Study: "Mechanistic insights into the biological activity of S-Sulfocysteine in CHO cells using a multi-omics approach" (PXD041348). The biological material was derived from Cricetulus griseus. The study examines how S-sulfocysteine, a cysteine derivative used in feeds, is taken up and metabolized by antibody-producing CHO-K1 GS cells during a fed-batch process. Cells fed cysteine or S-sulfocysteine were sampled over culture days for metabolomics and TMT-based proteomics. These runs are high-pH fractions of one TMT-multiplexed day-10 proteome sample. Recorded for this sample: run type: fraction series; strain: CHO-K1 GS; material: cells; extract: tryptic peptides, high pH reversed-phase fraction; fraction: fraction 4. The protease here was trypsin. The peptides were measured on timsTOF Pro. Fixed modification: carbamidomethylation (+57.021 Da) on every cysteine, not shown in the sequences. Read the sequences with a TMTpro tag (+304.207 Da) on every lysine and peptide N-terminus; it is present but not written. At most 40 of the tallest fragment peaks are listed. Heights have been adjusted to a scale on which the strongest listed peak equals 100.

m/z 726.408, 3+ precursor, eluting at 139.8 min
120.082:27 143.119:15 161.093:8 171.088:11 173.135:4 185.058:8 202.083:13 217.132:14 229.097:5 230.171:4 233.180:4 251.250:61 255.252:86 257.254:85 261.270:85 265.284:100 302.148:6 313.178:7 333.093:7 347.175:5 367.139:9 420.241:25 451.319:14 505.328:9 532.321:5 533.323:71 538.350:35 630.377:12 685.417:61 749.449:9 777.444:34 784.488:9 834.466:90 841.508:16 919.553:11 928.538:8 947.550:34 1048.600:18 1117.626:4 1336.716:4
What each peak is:
| m/z | ion |
|---|---|
| 120.08 | imm F |
| 202.08 | int(SN) |
| 302.15 | int(PFG) |
| 420.24 | b1 |
| 451.32 | y1 |
| 505.33 | a2 |
| 533.32 | b2 |
| 538.35 | y2 |
| 630.38 | b3 |
| 685.42 | y3 |
| 749.45 | a4 |
| 777.44 | b4 |
| 784.49 | y4 |
| 834.47 | b5 |
| 841.51 | y5 |
| 919.55 | a6 |
| 928.54 | y6 |
| 947.55 | b6 |
| 1048.60 | b7 |
| 1117.63 | b8-18 |
Match: DIPFGITSNSGVFSK, high, 99%
PTMs: only the fixed ones | Molecular formula: C87[13C]14H159N19[15N]4O29 | Monoisotopic mass: 2176.2025 Da | Bond coverage: 13 of 14 | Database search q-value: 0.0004 | Observed mass: 2176.202 Da